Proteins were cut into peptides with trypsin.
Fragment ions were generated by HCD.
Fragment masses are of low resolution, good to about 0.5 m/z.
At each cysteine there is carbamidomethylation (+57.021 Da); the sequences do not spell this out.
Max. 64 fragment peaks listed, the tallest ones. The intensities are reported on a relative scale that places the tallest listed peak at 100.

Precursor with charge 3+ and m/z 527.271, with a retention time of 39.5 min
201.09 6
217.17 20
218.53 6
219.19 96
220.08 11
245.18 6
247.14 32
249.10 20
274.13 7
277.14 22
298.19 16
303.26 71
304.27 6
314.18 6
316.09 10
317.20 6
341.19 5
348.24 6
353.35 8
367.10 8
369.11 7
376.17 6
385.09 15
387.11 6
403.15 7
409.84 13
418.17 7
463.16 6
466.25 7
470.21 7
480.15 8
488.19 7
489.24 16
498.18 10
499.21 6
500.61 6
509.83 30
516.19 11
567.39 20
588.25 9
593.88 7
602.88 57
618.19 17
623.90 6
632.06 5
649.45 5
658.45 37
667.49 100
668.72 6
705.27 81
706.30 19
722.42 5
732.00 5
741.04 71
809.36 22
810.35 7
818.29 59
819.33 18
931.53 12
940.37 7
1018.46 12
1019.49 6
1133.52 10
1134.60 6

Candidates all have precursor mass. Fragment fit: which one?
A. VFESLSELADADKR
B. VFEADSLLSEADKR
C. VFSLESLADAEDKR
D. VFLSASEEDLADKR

It's B: VFEADSLLSEADKR. Matches (b and y ions) = 10 for A, 21 for B, 12 for C and 10 for D.

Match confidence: confident
Explained peaks: a2 at 219.19, y4^2 at 245.18, b2 at 247.14, y2 at 303.26, a3 at 348.24, y6^2 at 353.35, b3 at 376.17, y7^2 at 409.84, y3 at 418.17, y8^2 at 466.25, y4 at 489.24, y9^2 at 509.83, y10^2 at 567.39, y11^2 at 602.88, y5 at 618.19, y12-18^2 at 658.45, y12^2 at 667.49, y6 at 705.27, y6 isotope at 706.30, y13^2 at 741.04, y7 at 818.29, y7 isotope at 819.33, y8 at 931.53, y9 at 1018.46, y9 isotope at 1019.49, y10 at 1133.52, y10 isotope at 1134.60